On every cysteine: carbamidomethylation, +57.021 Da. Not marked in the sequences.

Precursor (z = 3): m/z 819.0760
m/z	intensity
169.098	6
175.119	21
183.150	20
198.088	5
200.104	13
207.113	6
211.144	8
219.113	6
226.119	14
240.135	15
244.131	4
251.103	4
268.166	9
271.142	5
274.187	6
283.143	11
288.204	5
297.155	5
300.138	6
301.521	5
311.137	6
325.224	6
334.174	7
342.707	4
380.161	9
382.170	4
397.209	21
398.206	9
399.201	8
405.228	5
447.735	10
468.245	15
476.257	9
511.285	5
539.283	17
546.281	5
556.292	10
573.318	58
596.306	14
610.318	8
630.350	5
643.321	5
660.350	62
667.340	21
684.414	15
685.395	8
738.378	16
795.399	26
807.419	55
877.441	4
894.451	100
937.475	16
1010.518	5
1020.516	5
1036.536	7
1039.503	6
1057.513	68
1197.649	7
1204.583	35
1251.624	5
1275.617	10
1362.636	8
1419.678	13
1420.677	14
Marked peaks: y1 = 175.119, y2 = 274.187, y3 = 405.228, y5 = 573.318, y6 = 660.350, y7 = 807.419, y8 = 894.451, y9 = 1057.513, y10 = 1204.583, y11 = 1275.617, y13 = 1419.678, y24^3 = 795.399, b3 = 240.135, b6 = 539.283, b7 = 610.318, b8 = 667.340, b9 = 738.378, b11 = 937.475, b12 = 1036.536, b15 = 1251.624, y5-17 = 556.292, y6-17 = 643.321, y9-18 = 1039.503, a6 = 511.285, int AP = 169.098, int PL-28 = 183.150, int AQ = 200.104, int PL = 211.144, int AF = 219.113, int VGS-18 = 226.119, int VGS = 244.131, int YS = 251.103, int PLG = 268.166, int AAQ = 271.142, int FY-28 = 283.143, int PAM = 300.138, int FY = 311.137, int PLGE = 397.209, int PLGEA = 468.245, y13+i = 1420.677
Possible identities:
  AAPLGEAGAAQVGSAFYSFSPAMVR (confidence 99%)
Modifications: none
Share of listed intensity explained: 82%
Cleavages seen: 18 of 24
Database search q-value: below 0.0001
Measured neutral mass: 2454.206 Da

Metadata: Sample species: Streptomyces peucetius subsp. caesius. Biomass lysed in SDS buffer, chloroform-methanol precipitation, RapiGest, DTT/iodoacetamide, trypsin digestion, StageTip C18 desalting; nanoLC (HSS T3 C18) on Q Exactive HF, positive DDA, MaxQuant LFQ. Digestion: trypsin. Note that the data were acquired on Q Exactive HF with HCD fragmentation.